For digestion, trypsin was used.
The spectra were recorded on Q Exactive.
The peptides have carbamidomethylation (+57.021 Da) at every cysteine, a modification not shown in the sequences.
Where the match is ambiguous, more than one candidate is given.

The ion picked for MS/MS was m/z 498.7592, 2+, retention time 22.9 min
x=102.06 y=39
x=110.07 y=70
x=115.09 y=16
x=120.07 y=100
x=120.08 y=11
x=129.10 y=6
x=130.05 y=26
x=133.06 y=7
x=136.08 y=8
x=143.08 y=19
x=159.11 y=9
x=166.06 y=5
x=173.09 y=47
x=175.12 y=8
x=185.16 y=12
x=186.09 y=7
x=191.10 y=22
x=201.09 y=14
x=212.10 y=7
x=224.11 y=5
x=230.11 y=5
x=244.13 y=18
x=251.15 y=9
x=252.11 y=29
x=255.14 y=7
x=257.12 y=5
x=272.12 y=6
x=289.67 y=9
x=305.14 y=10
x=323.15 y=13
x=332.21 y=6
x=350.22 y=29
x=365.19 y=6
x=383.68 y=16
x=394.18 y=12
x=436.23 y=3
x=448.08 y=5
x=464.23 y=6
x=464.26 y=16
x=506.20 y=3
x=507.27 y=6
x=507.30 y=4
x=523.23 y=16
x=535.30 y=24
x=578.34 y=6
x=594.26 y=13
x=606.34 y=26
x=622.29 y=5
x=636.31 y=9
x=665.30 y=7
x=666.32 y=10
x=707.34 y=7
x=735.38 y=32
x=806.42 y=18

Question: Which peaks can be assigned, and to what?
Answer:
120.07: y1
191.10: y2
350.22: b3
464.26: b4
535.30: b5
606.34: b6
735.38: b7
806.42: b8
102.06: y1-H2O
173.09: y2-H2O
244.13: y3-H2O
383.68: y8-H2O^2
332.21: b3-H2O
185.16: a2
507.30: a5
578.34: a6
115.09: internal AA-CO
143.08: internal AA
186.09: internal NA
201.09: internal AE
224.11: internal HN-CO
251.15: internal IH
252.11: internal HN
257.12: internal NAA
272.12: internal AAE
323.15: internal HNA
365.19: internal IHN
394.18: internal HNAA
436.23: internal IHNA
110.07: imm H

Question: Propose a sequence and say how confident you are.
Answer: VIHNAAEAAT [secure, 99%]

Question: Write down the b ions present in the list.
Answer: b3, b4, b5, b6, b7 and b8.

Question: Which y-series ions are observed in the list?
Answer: y1 and y2.

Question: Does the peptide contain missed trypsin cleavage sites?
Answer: There are none.